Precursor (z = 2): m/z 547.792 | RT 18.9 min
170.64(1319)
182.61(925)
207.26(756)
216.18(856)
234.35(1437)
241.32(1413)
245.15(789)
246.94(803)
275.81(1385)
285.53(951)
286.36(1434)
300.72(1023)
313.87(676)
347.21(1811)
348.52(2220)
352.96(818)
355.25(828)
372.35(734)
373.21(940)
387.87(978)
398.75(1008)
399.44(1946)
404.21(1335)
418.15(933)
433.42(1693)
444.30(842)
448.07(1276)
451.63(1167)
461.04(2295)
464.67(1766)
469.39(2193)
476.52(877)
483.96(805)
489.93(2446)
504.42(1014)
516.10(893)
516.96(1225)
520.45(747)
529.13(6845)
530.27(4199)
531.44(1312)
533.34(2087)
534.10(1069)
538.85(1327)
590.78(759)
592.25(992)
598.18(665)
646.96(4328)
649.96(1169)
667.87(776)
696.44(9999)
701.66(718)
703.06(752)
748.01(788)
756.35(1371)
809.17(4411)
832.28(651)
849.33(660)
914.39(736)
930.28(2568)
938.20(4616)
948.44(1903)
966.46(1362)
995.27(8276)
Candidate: VGEIYEGTVK
Certainty: almost certain
Calculated mass: 1093.5655 Da | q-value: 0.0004 | From protein: Polyribonucleotide nucleotidyltransferase (pnp, A0A2T5IRH4) | Protein positions: 625-634 | Taxon: Trichococcus patagoniensis | Precursor neutral mass: 1093.569 Da | Stretches of unproven order: none
Marked peaks:
696.44  y6
995.27  y9
938.20  y8
809.17  y7
533.34  y5
399.44  b4
948.44  b9
347.21  y3
286.36  b3
404.21  y4
538.85  p-H2O(2+)
849.33  b8

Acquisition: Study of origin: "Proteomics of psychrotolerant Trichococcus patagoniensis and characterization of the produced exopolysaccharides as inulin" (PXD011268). The analysed material came from Trichococcus patagoniensis. Sample conditions: strain: DSM 18806T; material: cells; treatment: growth at 0 °C; extract: French press lysate, in-gel tryptic digest; fraction: gel slice b. Proteolytic enzyme: trypsin. Measured on LTQ Orbitrap (CID). MS2 resolution: low (0.5 m/z tolerance).